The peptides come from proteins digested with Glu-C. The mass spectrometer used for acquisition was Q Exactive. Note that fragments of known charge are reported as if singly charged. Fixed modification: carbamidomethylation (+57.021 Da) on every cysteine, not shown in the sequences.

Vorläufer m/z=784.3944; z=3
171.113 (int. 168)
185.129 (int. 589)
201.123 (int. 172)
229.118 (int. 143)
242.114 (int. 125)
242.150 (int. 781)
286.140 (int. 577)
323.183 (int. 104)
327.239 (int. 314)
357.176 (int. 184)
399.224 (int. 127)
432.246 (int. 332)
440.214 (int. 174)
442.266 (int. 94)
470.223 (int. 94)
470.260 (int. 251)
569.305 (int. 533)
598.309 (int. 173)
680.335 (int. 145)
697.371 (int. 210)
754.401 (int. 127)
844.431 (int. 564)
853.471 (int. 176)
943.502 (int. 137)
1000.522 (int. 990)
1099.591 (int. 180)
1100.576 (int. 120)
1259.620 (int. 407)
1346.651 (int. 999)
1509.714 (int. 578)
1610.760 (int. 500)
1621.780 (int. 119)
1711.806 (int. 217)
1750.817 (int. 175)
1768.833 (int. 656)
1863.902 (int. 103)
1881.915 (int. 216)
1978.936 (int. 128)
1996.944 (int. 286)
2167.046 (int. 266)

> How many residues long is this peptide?
22 residues long.

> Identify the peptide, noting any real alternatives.
1. AIGIDLGTTYSCVGVFQHGKVE (99%)

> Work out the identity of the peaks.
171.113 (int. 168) int IG
185.129 (int. 589) b2
201.123 (int. 172) none
229.118 (int. 143) y2-H2O
242.114 (int. 125) none
242.150 (int. 781) b3
286.140 (int. 577) int GID
323.183 (int. 104) int HGK
327.239 (int. 314) none
357.176 (int. 184) none
399.224 (int. 127) int IGID
432.246 (int. 332) y4
440.214 (int. 174) none
442.266 (int. 94) a5
470.223 (int. 94) none
470.260 (int. 251) b5
569.305 (int. 533) y5
598.309 (int. 173) none
680.335 (int. 145) y6-NH3
697.371 (int. 210) none
754.401 (int. 127) none
844.431 (int. 564) y7
853.471 (int. 176) none
943.502 (int. 137) y8
1000.522 (int. 990) y9
1099.591 (int. 180) y10
1100.576 (int. 120) none
1259.620 (int. 407) y11
1346.651 (int. 999) y12
1509.714 (int. 578) y13
1610.760 (int. 500) y14
1621.780 (int. 119) none
1711.806 (int. 217) y15
1750.817 (int. 175) y16-H2O
1768.833 (int. 656) y16
1863.902 (int. 103) y17-H2O
1881.915 (int. 216) y17
1978.936 (int. 128) y18-H2O
1996.944 (int. 286) y18
2167.046 (int. 266) y20

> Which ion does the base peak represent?
You are looking at y12 at m/z 1346.651, which corresponds to the last 12 residues (SCVGVFQHGKVE), charge 1+.

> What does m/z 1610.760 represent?
The peak at m/z 1610.760 is assigned to y14, which represents the last 14 residues (TYSCVGVFQHGKVE), charge 1+.